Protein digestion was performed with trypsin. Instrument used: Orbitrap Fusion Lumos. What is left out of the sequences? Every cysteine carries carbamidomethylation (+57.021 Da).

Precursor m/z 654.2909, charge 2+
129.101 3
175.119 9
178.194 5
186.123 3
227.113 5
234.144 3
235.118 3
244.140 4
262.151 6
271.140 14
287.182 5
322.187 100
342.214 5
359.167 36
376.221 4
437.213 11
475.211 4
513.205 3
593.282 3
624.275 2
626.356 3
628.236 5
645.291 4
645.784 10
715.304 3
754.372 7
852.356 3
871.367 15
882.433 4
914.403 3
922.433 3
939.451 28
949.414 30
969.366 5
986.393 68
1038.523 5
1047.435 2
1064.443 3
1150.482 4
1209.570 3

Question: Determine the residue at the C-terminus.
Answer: Arginine, written R.

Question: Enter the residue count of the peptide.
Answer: 10 residues in total.

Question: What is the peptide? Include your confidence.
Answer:
  SRDPHYDDFR (prob. 99%)

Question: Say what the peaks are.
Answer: 175.119 -> y1 | 227.113 -> b2-NH3 | 235.118 -> PH internal | 244.140 -> b2 | 322.187 -> y2 | 359.167 -> b3 | 437.213 -> y3 | 475.211 -> y7^2 | 513.205 -> DPHY internal | 593.282 -> b5 | 628.236 -> PHYDD internal | 645.291 -> precursor-H2O^2 | 715.304 -> y5 | 852.356 -> y6 | 871.367 -> b7 | 949.414 -> y7 | 969.366 -> b8-NH3 | 986.393 -> b8 | 1064.443 -> y8

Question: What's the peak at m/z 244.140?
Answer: The peak at m/z 244.140 is b2: the first 2 residues (SR), charge 1+.